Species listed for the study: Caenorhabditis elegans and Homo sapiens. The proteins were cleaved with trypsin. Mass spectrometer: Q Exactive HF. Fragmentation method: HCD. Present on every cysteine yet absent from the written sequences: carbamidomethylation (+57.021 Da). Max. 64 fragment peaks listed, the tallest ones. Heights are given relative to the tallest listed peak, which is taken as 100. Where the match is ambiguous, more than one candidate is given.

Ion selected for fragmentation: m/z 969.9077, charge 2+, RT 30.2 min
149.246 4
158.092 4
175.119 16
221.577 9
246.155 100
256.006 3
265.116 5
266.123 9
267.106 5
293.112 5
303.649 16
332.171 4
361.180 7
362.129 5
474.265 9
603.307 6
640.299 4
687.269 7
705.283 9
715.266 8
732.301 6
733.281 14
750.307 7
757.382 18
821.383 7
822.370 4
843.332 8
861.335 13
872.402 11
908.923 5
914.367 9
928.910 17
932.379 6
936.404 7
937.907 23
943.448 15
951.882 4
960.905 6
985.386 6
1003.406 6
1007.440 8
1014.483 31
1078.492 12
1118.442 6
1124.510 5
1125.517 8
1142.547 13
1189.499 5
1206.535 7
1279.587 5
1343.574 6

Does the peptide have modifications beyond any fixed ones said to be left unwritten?
Yes. To be listed: oxidation on M11.

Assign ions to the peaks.
175.119 y1 | 246.155 y2 | 361.180 y3 | 474.265 y4 | 603.307 y5 | 821.383 y7 | 936.404 y8 | 1007.440 y9 | 1078.492 y10 | 1206.535 y11 | 1343.574 y12 | 293.112 b2 | 733.281 b6 | 861.335 b7 | 932.379 b8 | 1003.406 b9 | 1118.442 b10 | 158.092 y1-NH3 | 757.382 y7-CH4SO | 943.448 y9-CH4SO | 1014.483 y10-CH4SO | 1142.547 y11-CH4SO | 1189.499 y11-NH3 | 362.129 b3-H2O | 715.266 b6-H2O | 843.332 b7-H2O | 914.367 b8-H2O | 985.386 b9-H2O | 265.116 a2 | 705.283 a6 | 937.907 p-CH4SO^2 | 960.905 p-H2O^2 | 266.123 internal-HQ | 267.106 internal-EH

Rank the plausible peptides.
EYSSEHQAADM(+15.99)AEIDAR
P(correct): 99%

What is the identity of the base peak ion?
m/z 246.155 is y2: the last 2 residues (AR), charge 1+.